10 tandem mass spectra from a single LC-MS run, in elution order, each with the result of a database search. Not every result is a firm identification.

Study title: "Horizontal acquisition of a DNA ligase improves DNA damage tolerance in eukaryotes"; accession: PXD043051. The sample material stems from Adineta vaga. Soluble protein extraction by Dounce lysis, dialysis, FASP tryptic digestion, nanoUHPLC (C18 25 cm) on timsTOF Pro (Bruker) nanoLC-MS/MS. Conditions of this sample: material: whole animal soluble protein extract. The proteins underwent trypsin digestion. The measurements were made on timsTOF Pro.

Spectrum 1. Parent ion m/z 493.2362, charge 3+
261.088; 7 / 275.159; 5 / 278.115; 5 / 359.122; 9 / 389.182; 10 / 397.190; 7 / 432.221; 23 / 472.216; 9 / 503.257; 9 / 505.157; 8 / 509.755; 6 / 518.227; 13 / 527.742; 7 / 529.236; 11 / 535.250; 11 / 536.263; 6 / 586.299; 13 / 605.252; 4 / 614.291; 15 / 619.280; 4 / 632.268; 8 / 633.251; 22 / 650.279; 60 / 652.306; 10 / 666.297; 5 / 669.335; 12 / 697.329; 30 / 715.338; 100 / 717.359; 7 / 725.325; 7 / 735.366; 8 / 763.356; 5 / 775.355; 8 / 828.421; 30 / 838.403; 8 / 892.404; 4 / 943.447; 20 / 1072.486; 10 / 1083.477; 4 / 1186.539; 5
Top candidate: KYNEDLET[-18.0106]AQER
Match confidence: probable, 90%
Modifications: dehydration on T8
Calculated mass: 1476.6845 Da
Mass error: +1.5 ppm
Matched intensity: 75%
Backbone bonds with an ion: 8 of 11
Measured neutral mass: 1476.687 Da
What each peak is: y6 715.338, b5 650.279, y6-H2O 697.329, y7 828.421, y3 432.221, b5-NH3 633.251, y8 943.447, b4-NH3 518.227, y5 586.299, b4 535.250, b3-NH3 389.182, y9 1072.486, internal-NED 359.122, y4 503.257, b5-H2O 632.268, a6 735.366, y9-H2O²⁺ 527.742, b6 763.356, internal-YN 278.115, y11-H2O²⁺ 666.297, y10 1186.539, b7 892.404

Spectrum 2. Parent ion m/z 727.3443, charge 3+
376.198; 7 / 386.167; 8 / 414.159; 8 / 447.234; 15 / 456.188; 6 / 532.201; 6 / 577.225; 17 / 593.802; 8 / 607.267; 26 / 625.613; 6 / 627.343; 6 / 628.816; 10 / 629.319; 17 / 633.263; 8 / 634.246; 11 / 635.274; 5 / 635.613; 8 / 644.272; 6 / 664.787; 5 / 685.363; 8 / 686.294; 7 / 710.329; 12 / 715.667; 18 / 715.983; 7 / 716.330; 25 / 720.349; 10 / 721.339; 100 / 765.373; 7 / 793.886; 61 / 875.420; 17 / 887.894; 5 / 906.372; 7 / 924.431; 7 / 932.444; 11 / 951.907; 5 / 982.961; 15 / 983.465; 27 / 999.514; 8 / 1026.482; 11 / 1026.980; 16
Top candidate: QSTNYGC[+57.0215]IAWDKETHE[+14.0157]VK
Match confidence: uncertain, 55%
Could also be: QSTNYGC[+57.0215]IAWD[+14.0157]KETHEVK [outside chance, 15%]; QSTNYGC[+57.0215]IAWDKE[+14.0157]THEVK [outside chance, 10%]; another sequence or form [outside chance, 20%]
Measured neutral mass: 2179.011 Da
What each peak is (first sequence): precursor-H2O³⁺ 721.339, y13²⁺ 793.886, y16²⁺ iso1 983.465, y14²⁺ 875.420, b5-NH3 577.225, y17²⁺ iso1 1026.980, y16²⁺ 982.961, y15²⁺ 932.444, y17²⁺ 1026.482, b6-NH3 634.246, y10²⁺ 628.816, b4-NH3 414.159, b6-H2O 633.263, y8 999.514, y11²⁺ 685.363, y12²⁺ 765.373, b8-H2O 906.372, y5 627.343, b15-NH3²⁺ 887.894

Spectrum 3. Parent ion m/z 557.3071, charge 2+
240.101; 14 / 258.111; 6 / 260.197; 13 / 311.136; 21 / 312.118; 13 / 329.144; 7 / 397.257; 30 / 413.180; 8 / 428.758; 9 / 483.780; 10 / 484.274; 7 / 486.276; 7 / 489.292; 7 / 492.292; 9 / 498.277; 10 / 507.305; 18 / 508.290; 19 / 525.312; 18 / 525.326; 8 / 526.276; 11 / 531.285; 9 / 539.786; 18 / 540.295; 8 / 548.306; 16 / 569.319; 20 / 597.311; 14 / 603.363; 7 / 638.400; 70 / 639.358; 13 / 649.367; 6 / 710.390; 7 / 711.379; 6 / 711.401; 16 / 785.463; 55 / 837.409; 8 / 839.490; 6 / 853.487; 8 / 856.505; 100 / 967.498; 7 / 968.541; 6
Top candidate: EQAFLQHLK
Match confidence: secure, 99%
Modifications: none
Calculated mass: 1112.5978 Da
Mass error: +1.6 ppm
Matched intensity: 70%
Backbone bonds with an ion: 7 of 8
Measured neutral mass: 1112.600 Da
What each peak is: y7 856.505, y5 638.400, y6 785.463, y3 397.257, b3-H2O 311.136, y4-NH3 508.290, y4-H2O 507.305, y4 525.312, precursor-H2O²⁺ 548.306, b2-H2O 240.101, b3-NH3 312.118, y2 260.197, internal-FLQH 526.276, y7²⁺ 428.758, internal-LQHL 492.292, y8-NH3²⁺ 484.274, b8 967.498, b3 329.144, y7-NH3 839.490, b2 258.111

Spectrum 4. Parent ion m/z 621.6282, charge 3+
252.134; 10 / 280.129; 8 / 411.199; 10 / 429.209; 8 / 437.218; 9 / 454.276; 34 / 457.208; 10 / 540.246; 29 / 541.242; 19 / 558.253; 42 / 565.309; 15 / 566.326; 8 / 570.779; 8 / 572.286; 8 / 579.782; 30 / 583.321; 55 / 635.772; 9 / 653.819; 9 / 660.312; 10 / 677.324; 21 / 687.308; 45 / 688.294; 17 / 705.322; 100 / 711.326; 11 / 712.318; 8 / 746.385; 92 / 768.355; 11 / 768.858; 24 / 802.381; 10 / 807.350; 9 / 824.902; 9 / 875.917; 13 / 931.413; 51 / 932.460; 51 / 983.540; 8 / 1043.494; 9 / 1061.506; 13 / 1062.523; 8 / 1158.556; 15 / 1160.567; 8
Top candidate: EK[+57.0215]NEFPEWYEGLHK
Match confidence: uncertain, 40%
Could also be: [+57.0215]-EKNEFPEWYEGLHK [outside chance, 30%]; another sequence or form [outside chance, 30%]
Measured neutral mass: 1861.863 Da
What each peak is (first sequence): b5 705.322, y6 746.385, y5 583.321, b7 931.413, y7 932.460, b5-H2O 687.308, b4 558.253, y4 454.276, y9²⁺ 579.782, b4-H2O 540.246, a5 677.324, b5-NH3 688.294, y9 1158.556, y5-H2O 565.309, y8 1061.506, b7-H2O²⁺ 457.208, b3-H2O 411.199, b6 802.381, internal-EGLH 437.218, y8-H2O 1043.494, b3 429.209, y9-H2O²⁺ 570.779

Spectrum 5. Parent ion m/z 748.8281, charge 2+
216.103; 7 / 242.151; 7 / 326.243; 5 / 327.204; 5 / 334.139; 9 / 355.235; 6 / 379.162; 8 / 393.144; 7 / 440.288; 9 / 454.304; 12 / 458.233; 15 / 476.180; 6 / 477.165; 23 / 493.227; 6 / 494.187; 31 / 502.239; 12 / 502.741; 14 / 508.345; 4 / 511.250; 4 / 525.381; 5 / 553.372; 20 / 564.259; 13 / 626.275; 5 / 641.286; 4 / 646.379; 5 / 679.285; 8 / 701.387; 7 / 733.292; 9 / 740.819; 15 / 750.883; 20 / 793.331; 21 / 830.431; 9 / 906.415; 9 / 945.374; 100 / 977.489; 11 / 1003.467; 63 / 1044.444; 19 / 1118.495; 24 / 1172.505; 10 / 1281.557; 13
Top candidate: unidentified
Measured neutral mass: 1495.642 Da

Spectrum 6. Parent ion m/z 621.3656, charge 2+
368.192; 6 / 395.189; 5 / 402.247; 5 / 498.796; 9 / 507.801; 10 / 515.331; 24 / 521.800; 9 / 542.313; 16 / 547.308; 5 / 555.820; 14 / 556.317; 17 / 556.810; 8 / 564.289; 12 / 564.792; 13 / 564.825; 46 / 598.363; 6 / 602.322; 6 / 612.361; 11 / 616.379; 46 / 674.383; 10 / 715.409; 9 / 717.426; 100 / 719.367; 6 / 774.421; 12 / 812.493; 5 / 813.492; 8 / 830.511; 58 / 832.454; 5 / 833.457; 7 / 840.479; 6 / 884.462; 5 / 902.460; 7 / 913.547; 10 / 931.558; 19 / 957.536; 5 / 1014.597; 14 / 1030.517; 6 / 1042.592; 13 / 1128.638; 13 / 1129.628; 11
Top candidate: LNT[-18.0106]TLTTLNLR
Match confidence: uncertain, 45%
Could also be: INT[-18.0106]TLTTLNLR [uncertain, 45%]; another sequence or form [outside chance, 10%]
Measured neutral mass: 1240.717 Da
What each peak is (first sequence): y6 717.426, y7 830.511, y5 616.379, y10²⁺ 564.825, y4 515.331, y8 931.558, y10-H2O²⁺ iso1 556.317, y10-H2O²⁺ 555.820, y9 1014.597, y10 1128.638, precursor-H2O²⁺ 612.361, y8-H2O 913.547, y9²⁺ 507.801, y9-H2O²⁺ 498.796, y7-NH3 813.492, y5-H2O 598.363, b8 840.479, y3 402.247, y7-H2O 812.493, b4-NH3 395.189

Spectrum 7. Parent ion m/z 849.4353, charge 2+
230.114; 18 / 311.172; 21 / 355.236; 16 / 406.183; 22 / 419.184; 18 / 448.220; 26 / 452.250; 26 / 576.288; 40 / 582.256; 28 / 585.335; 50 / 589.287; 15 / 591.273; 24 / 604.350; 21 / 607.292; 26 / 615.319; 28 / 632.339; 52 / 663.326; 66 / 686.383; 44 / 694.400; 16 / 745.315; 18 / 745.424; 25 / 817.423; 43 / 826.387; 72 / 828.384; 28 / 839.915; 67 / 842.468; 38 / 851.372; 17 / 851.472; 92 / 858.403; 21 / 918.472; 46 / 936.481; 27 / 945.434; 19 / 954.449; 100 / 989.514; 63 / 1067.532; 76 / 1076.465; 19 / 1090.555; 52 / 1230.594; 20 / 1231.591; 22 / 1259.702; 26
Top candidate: QTVMFTATMTPAIER as its M+1 isotope
Match confidence: probable, 90%
Modifications: none
Calculated mass: 1695.8324 Da
Matched intensity: 31%
Backbone bonds with an ion: 7 of 14
Measured neutral mass: 1696.856 Da (M+1 peak)
What each peak is: precursor-H2O²⁺ 839.915, y9 989.514, y10 1090.555, y5 585.335, y8 918.472, y6 686.383, y7 817.423, b5 607.292, b3-H2O 311.172, b2 230.114, b5-H2O 589.287

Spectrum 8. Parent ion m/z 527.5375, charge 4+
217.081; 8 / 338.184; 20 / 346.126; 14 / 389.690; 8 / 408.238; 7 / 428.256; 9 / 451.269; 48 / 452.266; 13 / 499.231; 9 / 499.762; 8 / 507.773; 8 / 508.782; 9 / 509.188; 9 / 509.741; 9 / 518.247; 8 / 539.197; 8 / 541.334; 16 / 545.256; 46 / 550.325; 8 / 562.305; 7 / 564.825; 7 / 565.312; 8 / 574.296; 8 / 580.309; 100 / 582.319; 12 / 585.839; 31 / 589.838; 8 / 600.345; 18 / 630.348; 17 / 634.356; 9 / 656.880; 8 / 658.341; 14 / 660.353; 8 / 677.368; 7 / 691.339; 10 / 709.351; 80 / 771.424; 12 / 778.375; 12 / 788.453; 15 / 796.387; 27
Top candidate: KATEDILKD[+14.0157]VALSEELYR
Match confidence: favoured, 70%
Could also be: KATEDILK[+14.0157]DVALSEELYR [outside chance, 15%]; another sequence or form [outside chance, 15%]
Measured neutral mass: 2106.121 Da
What each peak is (first sequence): y4 580.309, y5 709.351, y3 451.269, b5 545.256, y6 796.387, y2 338.184, a6 630.348, b6 658.341, internal-TED 346.126, y6-H2O 778.375, b7 771.424, y5-H2O 691.339, internal-SE 217.081, y17³⁺ 660.353, y6-H2O²⁺ 389.690, y4-H2O 562.305

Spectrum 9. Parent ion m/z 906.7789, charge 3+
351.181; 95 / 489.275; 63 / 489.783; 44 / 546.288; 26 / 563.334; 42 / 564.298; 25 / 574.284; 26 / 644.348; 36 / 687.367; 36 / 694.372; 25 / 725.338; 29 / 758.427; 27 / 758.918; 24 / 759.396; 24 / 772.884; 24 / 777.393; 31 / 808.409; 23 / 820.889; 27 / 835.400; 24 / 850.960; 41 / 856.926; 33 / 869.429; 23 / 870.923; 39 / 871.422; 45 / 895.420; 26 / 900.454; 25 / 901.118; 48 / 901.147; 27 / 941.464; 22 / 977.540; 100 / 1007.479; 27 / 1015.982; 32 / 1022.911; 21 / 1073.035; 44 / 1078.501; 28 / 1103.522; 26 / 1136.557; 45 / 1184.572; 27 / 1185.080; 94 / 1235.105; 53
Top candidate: NHVVIMGIDLWEHAYYPVYENR
Match confidence: uncertain, 40%
Could also be: another sequence or form [uncertain, 60%]
Measured neutral mass: 2717.315 Da
What each peak is: b3 351.181, b5 563.334, y6 777.393, y17²⁺ 1078.501, y19²⁺ 1184.572, y8 1103.522, b6 694.372, b13²⁺ 772.884, b14²⁺ 808.409

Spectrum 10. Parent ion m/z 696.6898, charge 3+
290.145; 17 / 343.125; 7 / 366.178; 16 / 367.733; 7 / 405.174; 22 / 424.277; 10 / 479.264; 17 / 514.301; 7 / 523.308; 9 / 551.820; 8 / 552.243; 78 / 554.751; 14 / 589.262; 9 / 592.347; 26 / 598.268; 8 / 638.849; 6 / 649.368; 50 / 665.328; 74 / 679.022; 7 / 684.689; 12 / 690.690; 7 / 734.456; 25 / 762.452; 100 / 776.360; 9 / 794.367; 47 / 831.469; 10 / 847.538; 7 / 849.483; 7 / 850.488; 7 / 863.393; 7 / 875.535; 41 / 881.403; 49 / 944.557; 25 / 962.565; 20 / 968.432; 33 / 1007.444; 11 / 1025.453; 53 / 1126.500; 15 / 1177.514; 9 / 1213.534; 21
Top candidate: MLQSEELRTASVLIFANK and a calcium ion in place of two protons (+37.947 Da), position not fixed by the fragments
Match confidence: outside chance, 35%
Could also be: another sequence or form [favoured, 65%]
Measured neutral mass: 2087.048 Da
What each peak is: b8 1025.453, y5 592.347, y9-H2O 944.557, y9 962.565, y4 479.264, b9 1126.500, b9-H2O²⁺ 554.751, b8-H2O 1007.444, b5 589.262, y10-H2O²⁺ 523.308, precursor-H2O³⁺ 690.690